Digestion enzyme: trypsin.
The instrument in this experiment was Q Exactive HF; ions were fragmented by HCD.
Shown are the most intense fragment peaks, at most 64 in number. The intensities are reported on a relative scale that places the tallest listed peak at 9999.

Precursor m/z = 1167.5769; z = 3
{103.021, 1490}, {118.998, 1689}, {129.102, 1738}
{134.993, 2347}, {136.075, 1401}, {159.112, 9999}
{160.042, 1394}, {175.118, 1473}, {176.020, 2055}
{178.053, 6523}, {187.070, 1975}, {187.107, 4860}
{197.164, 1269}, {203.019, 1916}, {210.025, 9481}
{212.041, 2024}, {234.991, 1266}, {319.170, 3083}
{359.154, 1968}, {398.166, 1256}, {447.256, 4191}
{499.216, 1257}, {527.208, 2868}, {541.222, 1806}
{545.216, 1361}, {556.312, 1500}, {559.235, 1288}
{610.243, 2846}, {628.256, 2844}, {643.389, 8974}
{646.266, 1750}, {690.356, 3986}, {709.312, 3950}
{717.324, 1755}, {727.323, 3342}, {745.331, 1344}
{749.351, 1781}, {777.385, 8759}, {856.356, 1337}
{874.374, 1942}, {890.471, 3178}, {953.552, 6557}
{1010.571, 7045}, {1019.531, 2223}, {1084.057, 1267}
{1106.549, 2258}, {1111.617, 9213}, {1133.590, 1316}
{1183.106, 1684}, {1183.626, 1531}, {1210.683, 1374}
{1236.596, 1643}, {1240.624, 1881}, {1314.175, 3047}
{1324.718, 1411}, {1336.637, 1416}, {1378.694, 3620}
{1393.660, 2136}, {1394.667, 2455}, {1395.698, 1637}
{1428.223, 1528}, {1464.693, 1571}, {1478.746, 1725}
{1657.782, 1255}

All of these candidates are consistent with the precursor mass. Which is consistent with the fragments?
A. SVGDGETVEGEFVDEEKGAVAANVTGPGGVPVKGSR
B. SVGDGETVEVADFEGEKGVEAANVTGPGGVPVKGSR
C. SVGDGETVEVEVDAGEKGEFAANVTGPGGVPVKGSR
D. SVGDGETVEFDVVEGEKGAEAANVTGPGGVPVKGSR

D
For the b and y ions, the match counts are 20 for A, 20 for B, 20 for C and 25 for D.

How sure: 99%
Fragment assignments: 159.112: a2+, 175.118: y1+, 187.070: int GE, 187.107: b2+, 319.170: y3+, 359.154: b4+, 398.166: b5-H2O+, 527.208: b6-H2O+, 545.216: b6+, 556.312: y12++, 628.256: b7-H2O+, 643.389: y6+, 646.266: b7+, 727.323: b8-H2O+, 745.331: b8+, 856.356: b9-H2O+, 874.374: b9+, 953.552: y10+, 1010.571: y11+, 1019.531: y22++, 1084.057: y23++, 1111.617: y12+, 1133.590: y24++, 1183.106: y25++, 1210.683: y13+, 1240.624: y26++, 1314.175: y27++, 1324.718: y14+, 1378.694: y28++, 1428.223: y29++, 1478.746: y30++, 1657.782: y34++